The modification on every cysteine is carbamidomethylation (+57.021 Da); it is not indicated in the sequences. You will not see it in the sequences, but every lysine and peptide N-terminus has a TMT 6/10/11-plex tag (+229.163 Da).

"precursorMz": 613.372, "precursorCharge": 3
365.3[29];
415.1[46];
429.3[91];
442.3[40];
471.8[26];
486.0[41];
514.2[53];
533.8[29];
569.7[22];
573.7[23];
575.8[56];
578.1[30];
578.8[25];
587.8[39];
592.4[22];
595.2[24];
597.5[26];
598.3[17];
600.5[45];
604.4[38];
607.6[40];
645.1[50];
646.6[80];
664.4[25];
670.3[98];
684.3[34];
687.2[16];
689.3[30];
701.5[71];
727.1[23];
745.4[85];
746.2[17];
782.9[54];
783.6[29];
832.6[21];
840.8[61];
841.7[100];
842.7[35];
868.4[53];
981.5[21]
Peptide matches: {"KAAQLGFGGIYVR": "high"}
Modified residues: only the fixed ones
Monoisotopic mass: 1837.0980 Da
Backbone bonds with an ion: 6 of 12
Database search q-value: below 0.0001
Measured neutral mass: 1837.094 Da
Stretches of unproven order: K1-Q4, G6-F7, I10-V12
Interpreted peaks:
365.3[29] none;
415.1[46] none;
429.3[91] none;
442.3[40] none;
471.8[26] none;
486.0[41] b5(2+);
514.2[53] none;
533.8[29] none;
569.7[22] none;
573.7[23] none;
575.8[56] none;
578.1[30] none;
578.8[25] none;
587.8[39] b7(2+) or b1;
592.4[22] none;
595.2[24] none;
597.5[26] none;
598.3[17] none;
600.5[45] none;
604.4[38] none;
607.6[40] y5;
645.1[50] b9(2+);
646.6[80] none;
664.4[25] y6;
670.3[98] none;
684.3[34] none;
687.2[16] none;
689.3[30] none;
701.5[71] b10(2+) or a3;
727.1[23] none;
745.4[85] none;
746.2[17] none;
782.9[54] none;
783.6[29] none;
832.6[21] b12(2+);
840.8[61] none;
841.7[100] none;
842.7[35] none;
868.4[53] none;
981.5[21] y9

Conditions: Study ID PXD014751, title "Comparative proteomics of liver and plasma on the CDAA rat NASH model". Sampled organism(s): Rattus norvegicus. Sample details: strain: Han Wistar (RjHan:WI); time: 12 weeks on diet; diet: CDAA and CSAA animals mixed in one TMT plex. For digestion, trypsin was used. Tandem mass spectra were obtained on Orbitrap Fusion Lumos by means of CID fragmentation. Expect fragment mass errors of up to 0.5 m/z.